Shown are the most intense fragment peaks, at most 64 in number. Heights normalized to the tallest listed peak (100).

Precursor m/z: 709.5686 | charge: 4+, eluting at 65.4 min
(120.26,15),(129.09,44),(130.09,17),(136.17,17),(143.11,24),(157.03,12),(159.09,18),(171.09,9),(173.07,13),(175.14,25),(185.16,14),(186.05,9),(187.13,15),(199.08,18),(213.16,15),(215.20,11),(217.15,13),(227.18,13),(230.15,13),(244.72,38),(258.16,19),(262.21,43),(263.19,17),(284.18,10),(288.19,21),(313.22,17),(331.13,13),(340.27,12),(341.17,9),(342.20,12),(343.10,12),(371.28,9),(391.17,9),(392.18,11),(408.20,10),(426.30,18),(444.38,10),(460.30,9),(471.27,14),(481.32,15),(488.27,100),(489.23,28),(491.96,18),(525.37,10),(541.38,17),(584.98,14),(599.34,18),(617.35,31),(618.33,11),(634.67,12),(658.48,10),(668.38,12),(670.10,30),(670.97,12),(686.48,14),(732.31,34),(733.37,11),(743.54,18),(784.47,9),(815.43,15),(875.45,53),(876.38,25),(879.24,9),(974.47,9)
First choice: GIKDTSDQHVWAFLGDGEM[+15.9949]DEPESR
Probability: 99%
Other possibilities: nothing close
Chemical formula: C120H179N33O45S | Calculated mass: 2834.2454 Da | Mass error: -0.0 ppm | Bonds covered: 13 of 24 | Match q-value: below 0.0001 | Source protein: Pyruvate dehydrogenase E1 component (aceE, A0R0B0) | Location: 245-269 | Organism: Mycolicibacterium smegmatis
Ion assignments:
(120.26,15) unassigned,(129.09,44) unassigned,(130.09,17) unassigned,(136.17,17) unassigned,(143.11,24) a2,(157.03,12) unassigned,(159.09,18) immonium W,(171.09,9) b2,(173.07,13) unassigned,(175.14,25) y1,(185.16,14) unassigned,(186.05,9) unassigned,(187.13,15) unassigned,(199.08,18) unassigned,(213.16,15) unassigned,(215.20,11) unassigned,(217.15,13) unassigned,(227.18,13) unassigned,(230.15,13) unassigned,(244.72,38) y4^2,(258.16,19) b5^2,(262.21,43) y2,(263.19,17) unassigned,(284.18,10) unassigned,(288.19,21) unassigned,(313.22,17) unassigned,(331.13,13) unassigned,(340.27,12) unassigned,(341.17,9) unassigned,(342.20,12) unassigned,(343.10,12) unassigned,(371.28,9) unassigned,(391.17,9) y3,(392.18,11) unassigned,(408.20,10) unassigned,(426.30,18) unassigned,(444.38,10) unassigned,(460.30,9) unassigned,(471.27,14) y4-17,(481.32,15) unassigned,(488.27,100) y4,(489.23,28) y4+i,(491.96,18) b9^2,(525.37,10) unassigned,(541.38,17) b10^2,(584.98,14) unassigned,(599.34,18) y5-18,(617.35,31) y5,(618.33,11) y5+i,(634.67,12) unassigned,(658.48,10) unassigned,(668.38,12) unassigned,(670.10,30) b12^2,(670.97,12) unassigned,(686.48,14) unassigned,(732.31,34) y6,(733.37,11) y6+i,(743.54,18) b13^2,(784.47,9) unassigned,(815.43,15) unassigned,(875.45,53) unassigned,(876.38,25) unassigned,(879.24,9) y7,(974.47,9) unassigned

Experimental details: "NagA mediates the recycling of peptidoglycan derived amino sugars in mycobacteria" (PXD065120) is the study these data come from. Organism(s): Mycolicibacterium smegmatis. Experimental condition: material: whole cells; medium: Middlebrook 7H9; time: mid-exponential phase (OD600 0.8); genotype: wild type. Digestion: trypsin. Acquisition was done on Orbitrap Fusion. Fragment m/z values are accurate only to about 0.5.